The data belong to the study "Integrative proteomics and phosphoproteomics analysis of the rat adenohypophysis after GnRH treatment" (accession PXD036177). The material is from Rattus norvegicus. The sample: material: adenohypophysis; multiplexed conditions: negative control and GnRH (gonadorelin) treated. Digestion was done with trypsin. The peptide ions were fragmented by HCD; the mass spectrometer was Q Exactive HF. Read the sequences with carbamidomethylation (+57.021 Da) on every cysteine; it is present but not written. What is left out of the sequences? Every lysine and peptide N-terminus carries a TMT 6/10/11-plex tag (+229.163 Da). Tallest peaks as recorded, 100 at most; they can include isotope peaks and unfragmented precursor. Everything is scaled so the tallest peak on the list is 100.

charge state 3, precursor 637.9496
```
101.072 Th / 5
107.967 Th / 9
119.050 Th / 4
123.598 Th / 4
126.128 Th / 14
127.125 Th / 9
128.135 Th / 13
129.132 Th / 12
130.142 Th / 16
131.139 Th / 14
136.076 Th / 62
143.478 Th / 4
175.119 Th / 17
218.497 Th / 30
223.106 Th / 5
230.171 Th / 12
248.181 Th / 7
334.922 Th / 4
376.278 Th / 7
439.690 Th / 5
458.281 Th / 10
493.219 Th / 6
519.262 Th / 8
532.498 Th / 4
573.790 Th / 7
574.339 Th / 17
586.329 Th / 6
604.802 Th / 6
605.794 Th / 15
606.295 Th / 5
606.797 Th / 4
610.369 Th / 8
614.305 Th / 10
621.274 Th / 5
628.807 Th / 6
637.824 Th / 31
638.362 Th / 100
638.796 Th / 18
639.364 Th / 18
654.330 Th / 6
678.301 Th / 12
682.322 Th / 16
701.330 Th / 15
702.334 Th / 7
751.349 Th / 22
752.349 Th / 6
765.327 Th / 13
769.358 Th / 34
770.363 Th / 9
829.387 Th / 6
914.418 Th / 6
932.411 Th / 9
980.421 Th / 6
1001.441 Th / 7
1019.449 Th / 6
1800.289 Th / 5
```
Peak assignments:
- 175.119: y1
- 493.219: y4
- 621.274: y5
- 678.301: y6
- 765.327: y7
- 980.421: y9
- 519.262: b3
- 682.322: b4
- 769.358: b5
- 932.411: b6
- 1019.449: b7
- 701.330: y7-CH4SO
- 829.387: y8-CH4SO
- 751.349: b5-H2O
- 914.418: b6-H2O
- 1001.441: b7-H2O
- 654.330: a4
- 101.072: imm. Q
- 136.076: imm. Y
- 230.171: whole tag
- 126.128: tag reporter
- 127.125: tag reporter
- 128.135: tag reporter
- 129.132: tag reporter
- 130.142: tag reporter
- 131.139: tag reporter
- 702.334: y7-CH4SO+i
- 752.349: b5-H2O+i
- 770.363: b5+i
Candidates:
1. DSSYSYSQSGQGM[Oxidation]NR, 0.99
Mods: oxidation on M13 | Precursor mass error: +0.1 ppm | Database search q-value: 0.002 | Observed mass: 1910.827 Da | Residues whose order the peaks leave open: D1-S3, G12-N14